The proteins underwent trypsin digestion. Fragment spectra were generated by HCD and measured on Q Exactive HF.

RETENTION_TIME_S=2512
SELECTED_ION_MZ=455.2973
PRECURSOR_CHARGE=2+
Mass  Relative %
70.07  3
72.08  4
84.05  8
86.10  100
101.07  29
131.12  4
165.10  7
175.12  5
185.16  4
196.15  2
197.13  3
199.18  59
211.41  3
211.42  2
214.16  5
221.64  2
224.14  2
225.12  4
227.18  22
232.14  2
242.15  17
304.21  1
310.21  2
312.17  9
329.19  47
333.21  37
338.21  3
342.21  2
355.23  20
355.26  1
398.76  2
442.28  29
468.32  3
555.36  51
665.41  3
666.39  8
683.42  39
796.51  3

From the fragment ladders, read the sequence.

The precursor appears at m/z 455.2973 with charge 2+; its neutral mass is 908.580 Da.

y ladder, read from the C-terminal end, beginning with water plus a proton (19.018):
y1 175.12: +156.10 = R
y2 232.14: +57.02 = G
y3 329.19: +97.05 = P
y4 442.28: +113.09 = L/I
y5 555.36: +113.08 = L/I
y6 683.42: +128.06 = Q
y7 796.51: +113.09 = L/I
Gap from the last y ion to MH+: 113.08 = L/I

b series, N-terminal end first, starting from the mass of a proton (1.007):
b2 227.18: +226.17 = perhaps L/I + L/I
b3 355.23: +128.05 = Q
b4 468.32: +113.09 = L/I

Result: ILQIIPGR, 908.581 Da (calculated). These steps cannot tell L from I.

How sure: 0.99
Marked peaks: {"Imm-L/I": 86.10, "a2": 199.18, "y5": 555.36, "y3": 329.19, "y6": 683.42, "Imm-Q": 101.07, "y4": 442.28, "b2": 227.18, "b3": 355.23, "int LQ": 242.15, "y3-NH3": 312.17, "y6-NH3": 666.39, "Imm-Q-NH3": 84.05, "y1": 175.12, "int LQ-CO": 214.16, "b4": 468.32, "Imm-P": 70.07, "y7": 796.51, "b3-NH3": 338.21, "y7^2+": 398.76, "y6^2+": 342.21, "y2": 232.14, "y4^2+": 221.64}